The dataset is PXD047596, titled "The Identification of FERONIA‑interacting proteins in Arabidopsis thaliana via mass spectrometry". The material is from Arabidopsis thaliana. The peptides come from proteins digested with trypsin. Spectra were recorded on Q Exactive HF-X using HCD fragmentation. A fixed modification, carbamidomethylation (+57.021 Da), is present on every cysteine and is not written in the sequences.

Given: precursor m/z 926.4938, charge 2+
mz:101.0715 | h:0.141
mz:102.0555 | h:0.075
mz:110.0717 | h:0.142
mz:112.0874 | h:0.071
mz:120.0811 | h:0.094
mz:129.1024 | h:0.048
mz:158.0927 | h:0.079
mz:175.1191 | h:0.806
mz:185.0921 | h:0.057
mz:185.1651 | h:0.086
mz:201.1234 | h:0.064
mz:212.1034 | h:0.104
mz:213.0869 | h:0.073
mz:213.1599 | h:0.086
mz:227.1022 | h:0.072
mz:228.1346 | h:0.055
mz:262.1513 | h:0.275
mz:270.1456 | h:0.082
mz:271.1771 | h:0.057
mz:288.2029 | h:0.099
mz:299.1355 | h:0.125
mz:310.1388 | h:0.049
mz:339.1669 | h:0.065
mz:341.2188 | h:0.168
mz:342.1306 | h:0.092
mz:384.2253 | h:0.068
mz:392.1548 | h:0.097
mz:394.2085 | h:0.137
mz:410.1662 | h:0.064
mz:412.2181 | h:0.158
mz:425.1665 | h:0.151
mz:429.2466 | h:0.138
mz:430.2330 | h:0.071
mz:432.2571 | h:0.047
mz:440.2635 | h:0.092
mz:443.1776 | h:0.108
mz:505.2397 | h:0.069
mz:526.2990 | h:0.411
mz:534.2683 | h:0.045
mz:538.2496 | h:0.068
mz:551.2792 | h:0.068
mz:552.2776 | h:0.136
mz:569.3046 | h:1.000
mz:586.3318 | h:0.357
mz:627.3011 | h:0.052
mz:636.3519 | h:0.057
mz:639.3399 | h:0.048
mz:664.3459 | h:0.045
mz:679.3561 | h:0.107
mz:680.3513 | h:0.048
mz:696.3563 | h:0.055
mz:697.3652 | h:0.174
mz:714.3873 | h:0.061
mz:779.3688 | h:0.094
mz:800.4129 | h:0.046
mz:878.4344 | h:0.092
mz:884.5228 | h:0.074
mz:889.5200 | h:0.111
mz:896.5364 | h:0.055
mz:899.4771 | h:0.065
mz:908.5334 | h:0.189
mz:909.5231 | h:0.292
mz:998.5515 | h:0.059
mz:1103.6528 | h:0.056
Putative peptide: DPETLANLVVCSLHVGK - good
Modifications: only the fixed ones | Molecular formula: C80H134N22O26S | Monoisotopic mass: 1850.9560 Da | Precursor mass error: +9.2 ppm | Explained intensity: 14% | Backbone bonds with an ion: 8 of 16 | Neutral mass: 1850.973 Da
Peak assignments:
  102.0555 immonium E
  110.0717 immonium H
  129.1024 y_1-H2O+
  185.0921 a_2+
  213.0869 b_2+
  342.1306 b_3+
  425.1665 b_4-H2O+
  440.2635 y_4+
  443.1776 b_4+
  538.2496 b_5-H2O+
  627.3011 b_6+
  800.4129 y_7+
  899.4771 y_8+
  998.5515 y_9+